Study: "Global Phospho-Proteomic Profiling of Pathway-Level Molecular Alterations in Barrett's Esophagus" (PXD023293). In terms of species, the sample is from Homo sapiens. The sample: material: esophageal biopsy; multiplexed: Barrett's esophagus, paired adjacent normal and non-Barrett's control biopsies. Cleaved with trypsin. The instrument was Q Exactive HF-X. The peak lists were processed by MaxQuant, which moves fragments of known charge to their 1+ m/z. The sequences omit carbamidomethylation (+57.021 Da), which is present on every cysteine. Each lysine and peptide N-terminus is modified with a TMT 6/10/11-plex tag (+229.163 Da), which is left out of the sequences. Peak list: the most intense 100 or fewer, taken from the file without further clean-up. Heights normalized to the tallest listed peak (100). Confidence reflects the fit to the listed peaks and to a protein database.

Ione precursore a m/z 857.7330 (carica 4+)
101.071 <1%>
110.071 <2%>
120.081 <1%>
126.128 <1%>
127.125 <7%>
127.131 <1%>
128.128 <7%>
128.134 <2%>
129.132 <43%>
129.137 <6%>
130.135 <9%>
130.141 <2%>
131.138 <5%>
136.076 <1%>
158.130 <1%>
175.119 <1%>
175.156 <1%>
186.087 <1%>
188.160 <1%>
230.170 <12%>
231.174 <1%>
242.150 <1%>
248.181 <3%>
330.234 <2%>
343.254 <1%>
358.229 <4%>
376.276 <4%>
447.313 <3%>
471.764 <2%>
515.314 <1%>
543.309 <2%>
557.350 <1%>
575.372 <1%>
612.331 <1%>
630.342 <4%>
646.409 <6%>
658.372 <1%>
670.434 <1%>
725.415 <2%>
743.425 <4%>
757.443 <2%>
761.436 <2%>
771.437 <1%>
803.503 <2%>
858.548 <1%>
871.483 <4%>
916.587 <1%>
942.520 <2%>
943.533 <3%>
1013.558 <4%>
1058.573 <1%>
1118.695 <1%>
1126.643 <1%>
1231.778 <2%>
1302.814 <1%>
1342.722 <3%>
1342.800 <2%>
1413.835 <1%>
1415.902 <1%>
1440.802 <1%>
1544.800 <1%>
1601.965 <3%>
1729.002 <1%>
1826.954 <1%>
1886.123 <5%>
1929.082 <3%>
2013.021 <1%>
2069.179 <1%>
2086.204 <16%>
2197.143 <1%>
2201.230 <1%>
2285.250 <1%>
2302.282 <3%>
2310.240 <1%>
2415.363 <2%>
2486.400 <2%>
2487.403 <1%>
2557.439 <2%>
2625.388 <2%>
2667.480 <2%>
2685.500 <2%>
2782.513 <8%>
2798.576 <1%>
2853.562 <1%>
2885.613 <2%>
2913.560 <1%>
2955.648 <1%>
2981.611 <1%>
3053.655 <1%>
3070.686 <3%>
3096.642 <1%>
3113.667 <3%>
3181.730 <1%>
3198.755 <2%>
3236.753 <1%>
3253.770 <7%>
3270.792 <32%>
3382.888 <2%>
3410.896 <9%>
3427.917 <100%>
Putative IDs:
1. QNASLQAAITDAEQRGELALKDAQAK | confident
Mods: only the fixed ones
Chemical formula: C138[13C]12H254N39[15N]3O48
Calculated monoisotopic mass: 3426.9039 Da
Precursor error: -0.3 ppm
Matched intensity: 76%
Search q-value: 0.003
Protein: Keratin, type II cytoskeletal 78 (KRT78, Q8N1N4)
Location: 349-374
Order not fixed by the main ion series: N2-A3, A12-E13, Q14-R15, G16-E17
Fragment matches:
- 101.071: imm(Q)
- 126.128: tag reporter
- 127.125: tag reporter
- 127.131: tag reporter
- 128.128: tag reporter
- 128.134: tag reporter
- 129.132: tag reporter
- 129.137: tag reporter
- 130.135: tag reporter
- 130.141: tag reporter
- 131.138: tag reporter
- 230.170: intact tag
- 231.174: intact tag+i
- 330.234: a1
- 358.229: b1
- 376.276: y1
- 447.313: y2
- 515.314: a3
- 543.309: b3
- 575.372: y3
- 612.331: b4-H2O
- 630.342: b4
- 646.409: y4
- 725.415: b5-H2O
- 743.425: b5
- 761.436: y5
- 871.483: b6
- 942.520: b7
- 1013.558: b8
- 1118.695: y6
- 1126.643: b9
- 1231.778: y7
- 1302.814: y8
- 1342.722: b11
- 1415.902: y9
- 1601.965: y11
- 1826.954: b15
- 1886.123: y13
- 2013.021: b17
- 2069.179: y15-NH3
- 2086.204: y15
- 2197.143: b19
- 2201.230: y16
- 2285.250: y17-NH3
- 2302.282: y17
- 2310.240: b20
- 2415.363: y18
- 2486.400: y19
- 2487.403: y19+i
- 2557.439: y20
- 2667.480: b21
- 2685.500: y21
- 2782.513: b22
- 2798.576: y22
- 2853.562: b23
- 2885.613: y23
- 2981.611: b24
- 3053.655: y25-NH3
- 3070.686: y25
- 3427.917: prec